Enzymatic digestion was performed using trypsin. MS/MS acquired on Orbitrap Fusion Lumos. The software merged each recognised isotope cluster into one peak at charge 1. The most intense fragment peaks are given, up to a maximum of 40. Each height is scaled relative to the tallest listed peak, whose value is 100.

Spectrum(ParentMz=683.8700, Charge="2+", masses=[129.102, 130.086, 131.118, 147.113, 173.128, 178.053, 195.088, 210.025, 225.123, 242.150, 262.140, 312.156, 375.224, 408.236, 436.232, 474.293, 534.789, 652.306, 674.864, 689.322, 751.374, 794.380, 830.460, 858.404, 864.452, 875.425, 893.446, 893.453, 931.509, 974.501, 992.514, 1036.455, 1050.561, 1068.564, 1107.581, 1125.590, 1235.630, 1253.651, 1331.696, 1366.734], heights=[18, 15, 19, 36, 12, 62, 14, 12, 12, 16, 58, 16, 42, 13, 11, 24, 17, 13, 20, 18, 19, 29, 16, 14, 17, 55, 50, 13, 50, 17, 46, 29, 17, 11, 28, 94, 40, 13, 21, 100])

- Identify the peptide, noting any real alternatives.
  LQGHTQEVVLDK
Probability correct: 0.99

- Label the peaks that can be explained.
  129.102 -> y1-H2O; 130.086 -> y1-NH3; 147.113 -> y1; 195.088 -> int(GH); 225.123 -> b2-NH3; 242.150 -> b2; 262.140 -> y2; 375.224 -> y3; 408.236 -> a4; 436.232 -> b4; 474.293 -> y4; 534.789 -> y9²⁺; 674.864 -> prec-H2O²⁺; 794.380 -> b7; 830.460 -> y7; 893.446 -> b8; 931.509 -> y8; 974.501 -> b9-H2O; 992.514 -> b9; 1050.561 -> y9-H2O; 1068.564 -> y9; 1107.581 -> y10-H2O; 1125.590 -> y10; 1235.630 -> y11-H2O; 1253.651 -> y11; 1366.734 -> prec

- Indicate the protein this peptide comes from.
  Pumilio homolog 3 (Pum3, Q8BKS9), residues 493 to 504.

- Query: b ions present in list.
  b2, b4, b7, b8 and b9.

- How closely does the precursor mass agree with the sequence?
  Theory gives m/z 683.8699; the error is then +0.2 ppm.

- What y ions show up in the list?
  y1, y2, y3, y4, y7, y8, y9, y10 and y11.